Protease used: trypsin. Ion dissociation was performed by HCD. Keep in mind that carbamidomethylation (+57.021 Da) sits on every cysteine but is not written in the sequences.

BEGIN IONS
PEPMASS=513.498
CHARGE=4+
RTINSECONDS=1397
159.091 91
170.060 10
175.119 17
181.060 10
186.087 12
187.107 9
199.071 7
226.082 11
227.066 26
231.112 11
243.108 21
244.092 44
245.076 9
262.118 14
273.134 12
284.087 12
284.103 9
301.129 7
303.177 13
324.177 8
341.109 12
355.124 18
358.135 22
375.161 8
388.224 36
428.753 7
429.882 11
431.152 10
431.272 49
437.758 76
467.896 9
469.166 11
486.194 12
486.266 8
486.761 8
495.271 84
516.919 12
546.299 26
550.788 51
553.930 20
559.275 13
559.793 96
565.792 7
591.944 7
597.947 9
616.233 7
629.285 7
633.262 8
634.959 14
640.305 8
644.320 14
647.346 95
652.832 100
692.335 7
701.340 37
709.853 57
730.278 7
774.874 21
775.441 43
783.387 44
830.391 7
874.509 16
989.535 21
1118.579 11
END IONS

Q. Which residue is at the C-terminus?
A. R (arginine).

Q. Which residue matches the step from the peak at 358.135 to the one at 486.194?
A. The two peaks differ by 128.059; this matches glutamine (Q), residue mass 128.059.

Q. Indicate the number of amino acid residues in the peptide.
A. The peptide has 17 residues.

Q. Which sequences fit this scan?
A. GGQDQFNWEDVKTDKQR
Posterior probability: 0.99

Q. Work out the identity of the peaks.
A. y1+ 175.119 | y2+ 303.177 | y3+ 431.272 | y4+ 546.299 | y5+ 647.346 | y5++ 324.177 | y6+ 775.441 | y6++ 388.224 | y7+ 874.509 | y7++ 437.758 | y8+ 989.535 | y8++ 495.271 | y9+ 1118.579 | y9++ 559.793 | y10++ 652.832 | y11++ 709.853 | y12++ 783.387 | b3+ 243.108 | b4+ 358.135 | b5+ 486.194 | b6+ 633.262 | y7-H2O++ 428.753 | y8-H2O++ 486.266 | y8-NH3++ 486.761 | y9-H2O++ 550.788 | y10-NH3++ 644.320 | y11-NH3++ 701.340 | y12-NH3++ 774.874 | b3-NH3+ 226.082 | b4-NH3+ 341.109 | b5-NH3+ 469.166 | b6-NH3+ 616.233 | b7-NH3+ 730.278 | int GQ 186.087 | int ED-H2O 227.066 | int QD 244.092 | int ED 245.076 | int FN 262.118 | int NW-CO 273.134 | int NW 301.129 | int WED 431.152 | imm W 159.091

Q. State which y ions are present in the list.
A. y1, y2, y3, y4, y5, y6, y7, y8, y9, y10, y11 and y12.

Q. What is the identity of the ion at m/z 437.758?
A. You are looking at y7++ at m/z 437.758, which corresponds to the last 7 residues (VKTDKQR), charge 2+.